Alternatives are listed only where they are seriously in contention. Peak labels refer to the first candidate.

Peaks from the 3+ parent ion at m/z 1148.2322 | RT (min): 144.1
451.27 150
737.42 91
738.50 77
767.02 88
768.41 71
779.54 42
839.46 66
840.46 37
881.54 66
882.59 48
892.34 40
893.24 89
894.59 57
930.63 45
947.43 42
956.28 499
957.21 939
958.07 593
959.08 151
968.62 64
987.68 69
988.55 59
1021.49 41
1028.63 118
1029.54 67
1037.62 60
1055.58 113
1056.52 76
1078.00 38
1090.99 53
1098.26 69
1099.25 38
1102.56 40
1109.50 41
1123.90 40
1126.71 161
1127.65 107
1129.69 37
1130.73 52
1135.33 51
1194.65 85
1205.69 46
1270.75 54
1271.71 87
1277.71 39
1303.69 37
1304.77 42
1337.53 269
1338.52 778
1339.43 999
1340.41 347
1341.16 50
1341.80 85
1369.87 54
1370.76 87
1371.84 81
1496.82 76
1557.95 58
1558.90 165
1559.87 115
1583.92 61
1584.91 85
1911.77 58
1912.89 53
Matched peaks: {"y20^2": 1337.53, "y7": 1126.71, "y1": 451.27, "b6": 1028.63, "y6": 1055.58, "y7+i": 1127.65, "a9": 1341.80, "y6+i": 1056.52, "b4": 768.41, "b14^2": 987.68, "b6+i": 1029.54, "y4": 839.46, "b5": 881.54, "y5": 968.62, "b11": 1583.92, "b8": 1270.75, "b9": 1369.87, "b5+i": 882.59, "y4+i": 840.46}
Putative peptide: (tmtpro)-YSNVIFLEVDVDDC(cam)QDVASEC(cam)EVK(tmtpro) picked at isotope +1 (35%); alternatively (tmtpro)-YSNVIFLEVDVDDC(cam)Q(deam)DVASEC(cam)EVK(tmtpro) (25%); alternatively (tmtpro)-YSN(deam)VIFLEVDVDDC(cam)QDVASEC(cam)EVK(tmtpro) (20%)
Precursor neutral mass: 3441.675 Da (M+1 peak)

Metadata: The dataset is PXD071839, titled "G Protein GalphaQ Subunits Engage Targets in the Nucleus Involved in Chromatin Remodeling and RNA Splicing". Origin (species): Homo sapiens. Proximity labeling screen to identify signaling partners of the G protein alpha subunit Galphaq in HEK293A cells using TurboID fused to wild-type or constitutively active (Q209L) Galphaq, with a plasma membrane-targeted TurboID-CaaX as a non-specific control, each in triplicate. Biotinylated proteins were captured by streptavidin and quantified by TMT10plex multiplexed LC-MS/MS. Sample details: strain: HEK293A; material: cells; extract: streptavidin pulldown of biotinylated proteins; multiplexed conditions: Galphaq(Q209L)-TurboID, Galphaq(wild type)-TurboID, TurboID-CaaX control. The sample was digested using trypsin. Fragmentation by CID; spectra measured on Orbitrap Fusion. Expect fragment mass errors of up to 0.5 m/z.